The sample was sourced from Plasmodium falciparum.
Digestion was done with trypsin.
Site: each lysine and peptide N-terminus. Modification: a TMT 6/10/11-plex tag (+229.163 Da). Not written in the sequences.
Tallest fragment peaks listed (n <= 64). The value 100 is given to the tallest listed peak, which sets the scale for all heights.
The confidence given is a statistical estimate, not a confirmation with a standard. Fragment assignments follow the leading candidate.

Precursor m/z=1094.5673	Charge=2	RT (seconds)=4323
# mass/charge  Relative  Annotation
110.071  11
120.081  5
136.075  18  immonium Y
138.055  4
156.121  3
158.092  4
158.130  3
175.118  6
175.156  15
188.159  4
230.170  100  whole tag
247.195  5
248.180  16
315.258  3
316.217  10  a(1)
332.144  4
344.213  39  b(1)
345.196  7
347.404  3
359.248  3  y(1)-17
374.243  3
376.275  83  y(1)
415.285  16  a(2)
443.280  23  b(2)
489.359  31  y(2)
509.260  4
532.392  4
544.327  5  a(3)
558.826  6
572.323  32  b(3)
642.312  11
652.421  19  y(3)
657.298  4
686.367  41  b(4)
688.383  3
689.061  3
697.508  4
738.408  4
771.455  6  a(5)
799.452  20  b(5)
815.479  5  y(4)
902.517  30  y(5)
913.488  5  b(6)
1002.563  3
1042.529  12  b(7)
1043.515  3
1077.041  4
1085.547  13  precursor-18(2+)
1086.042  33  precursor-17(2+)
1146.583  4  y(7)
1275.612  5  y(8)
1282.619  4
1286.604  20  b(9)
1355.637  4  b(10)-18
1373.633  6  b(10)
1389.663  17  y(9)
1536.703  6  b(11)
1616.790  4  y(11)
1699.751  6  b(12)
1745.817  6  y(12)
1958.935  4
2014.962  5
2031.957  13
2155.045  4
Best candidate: NVENINEEDSYYIK
Estimated probability: 99%
Chemical formula: C91[13C]8H152N20[15N]2O33
Calculated monoisotopic mass: 2187.1101 Da
Precursor mass error: +4.5 ppm
Bonds covered: 12 of 13
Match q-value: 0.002
From protein: Uncharacterized protein (PF3D7_0704000, C0H4K3)
Organism: Plasmodium falciparum
Measured neutral mass: 2187.120 Da